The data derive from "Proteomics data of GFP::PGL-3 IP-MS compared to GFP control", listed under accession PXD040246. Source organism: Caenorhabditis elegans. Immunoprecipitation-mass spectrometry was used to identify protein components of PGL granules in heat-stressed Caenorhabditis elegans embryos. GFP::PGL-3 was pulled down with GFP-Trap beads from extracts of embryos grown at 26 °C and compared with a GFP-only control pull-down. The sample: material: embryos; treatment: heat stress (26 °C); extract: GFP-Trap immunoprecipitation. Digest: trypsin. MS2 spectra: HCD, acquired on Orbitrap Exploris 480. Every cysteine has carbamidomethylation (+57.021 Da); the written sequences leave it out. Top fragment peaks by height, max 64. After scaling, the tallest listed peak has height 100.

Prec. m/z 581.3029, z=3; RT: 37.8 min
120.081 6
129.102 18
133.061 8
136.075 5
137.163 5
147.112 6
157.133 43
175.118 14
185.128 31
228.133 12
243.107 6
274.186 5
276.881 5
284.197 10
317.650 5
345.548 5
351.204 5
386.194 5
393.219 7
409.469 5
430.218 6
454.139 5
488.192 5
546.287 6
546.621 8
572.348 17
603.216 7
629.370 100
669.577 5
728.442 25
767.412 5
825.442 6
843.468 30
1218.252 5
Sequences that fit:
- AIVQMNNQDVGGQLVR (firm, 99%)
Modified residues: none; Chemical formula: C72H124N24O24S; Theoretical neutral mass: 1740.8941 Da; Explained intensity: 70%; Source protein: Cytotoxic granule-associated RNA binding protein tiar-1 (tiar-1, Q95QV8); Protein positions: 291-306; Species: Caenorhabditis elegans; Observed mass: 1740.887 Da; Residues whose order the peaks leave open: A1-I2, Q4-Q8, G12-L14
Identified fragments: 629.370 -> y6, 157.133 -> a2, 185.128 -> b2, 843.468 -> y8, 728.442 -> y7, 572.348 -> y5, 175.118 -> y1, 228.133 -> internal VQ, 284.197 -> b3, 825.442 -> y8-H2O, 243.107 -> internal NQ, 488.192 -> internal QMNN, 274.186 -> y2